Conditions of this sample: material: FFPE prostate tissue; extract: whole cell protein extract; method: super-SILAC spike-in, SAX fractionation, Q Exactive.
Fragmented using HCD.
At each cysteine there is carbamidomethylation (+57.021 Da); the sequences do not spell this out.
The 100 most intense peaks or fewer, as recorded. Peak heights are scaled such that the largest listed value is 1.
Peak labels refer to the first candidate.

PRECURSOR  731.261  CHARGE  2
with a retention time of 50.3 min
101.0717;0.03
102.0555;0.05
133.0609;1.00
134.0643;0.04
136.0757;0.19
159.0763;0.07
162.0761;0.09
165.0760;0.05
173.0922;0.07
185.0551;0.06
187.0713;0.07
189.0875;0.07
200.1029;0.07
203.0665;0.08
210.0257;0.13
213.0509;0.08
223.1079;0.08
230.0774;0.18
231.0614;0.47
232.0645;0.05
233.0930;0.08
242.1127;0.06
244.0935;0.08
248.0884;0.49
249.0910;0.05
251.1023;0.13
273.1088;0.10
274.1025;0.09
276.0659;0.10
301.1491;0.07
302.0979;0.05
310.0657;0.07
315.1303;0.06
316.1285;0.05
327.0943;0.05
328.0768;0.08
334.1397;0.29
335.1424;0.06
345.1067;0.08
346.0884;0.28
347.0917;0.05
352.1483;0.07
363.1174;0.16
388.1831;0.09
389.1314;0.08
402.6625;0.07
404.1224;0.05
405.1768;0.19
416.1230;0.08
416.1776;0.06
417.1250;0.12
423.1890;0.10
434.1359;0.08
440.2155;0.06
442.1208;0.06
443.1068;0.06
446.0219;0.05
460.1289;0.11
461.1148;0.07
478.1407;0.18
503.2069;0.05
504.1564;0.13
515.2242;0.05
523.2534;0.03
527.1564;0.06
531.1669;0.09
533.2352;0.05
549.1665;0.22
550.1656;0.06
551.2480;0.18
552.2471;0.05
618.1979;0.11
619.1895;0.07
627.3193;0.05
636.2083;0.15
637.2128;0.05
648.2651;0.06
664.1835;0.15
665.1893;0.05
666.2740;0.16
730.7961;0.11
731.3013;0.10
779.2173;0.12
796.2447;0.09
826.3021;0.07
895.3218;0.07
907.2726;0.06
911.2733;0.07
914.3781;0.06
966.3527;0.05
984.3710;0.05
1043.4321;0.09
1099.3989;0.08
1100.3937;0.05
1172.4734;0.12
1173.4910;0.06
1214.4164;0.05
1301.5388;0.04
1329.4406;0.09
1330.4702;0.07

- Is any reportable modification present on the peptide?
  None.

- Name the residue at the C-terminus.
  N = asparagine.

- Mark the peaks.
  133.06 y1
248.09 y2
363.12 y3
478.14 y4
636.21 y6
796.24 y7
911.27 y8
251.10 b2
352.15 b3
423.19 b4
551.25 b5
666.27 b6
826.30 b7
984.37 b9
1099.40 b10
1214.42 b11
1329.44 b12
230.08 y2-H2O
231.06 y2-NH3
345.11 y3-H2O
346.09 y3-NH3
460.13 y4-H2O
461.11 y4-NH3
531.17 y5-H2O
618.20 y6-H2O
619.19 y6-NH3
779.22 y7-NH3
233.09 b2-H2O
334.14 b3-H2O
405.18 b4-H2O
533.24 b5-H2O
648.27 b6-H2O
895.32 b8-H2O
966.35 b9-H2O
223.11 a2
523.25 a5
159.08 int(SA)
173.09 int(TA)
187.07 int(AD)
189.09 int(ST)
200.10 int(AQ)
244.09 int(QD)
274.10 int(SAD)
276.07 int(DC)
301.15 int(TAQ)
302.10 int(ADD)
315.13 int(AQD)
388.18 int(STAQ)
389.13 int(SADD)
404.12 int(QDC)
416.18 int(TAQD)
417.13 int(ADDD)
434.14 int(DCSA)
101.07 immonium Q
136.08 immonium Y
134.06 y1+i
232.06 y2-NH3+i
249.09 y2+i
335.14 b3-H2O+i
347.09 y3-NH3+i
552.25 b5+i
637.21 y6+i
1100.39 b10+i

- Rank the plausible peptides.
  YSTAQDCSADDDN, probability 0.99

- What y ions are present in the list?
  y1, y2, y3, y4, y6, y7 and y8.

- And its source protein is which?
  Lysosome-associated membrane glycoprotein 2 (LAMP2, P13473), residues 362 to 374.

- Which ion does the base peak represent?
  The ion y1 gives the peak at m/z 133.0609; it corresponds to the last residue (N), charge 1+.

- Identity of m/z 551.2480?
  The peak at m/z 551.2480 is b5: the first 5 residues (YSTAQ), charge 1+.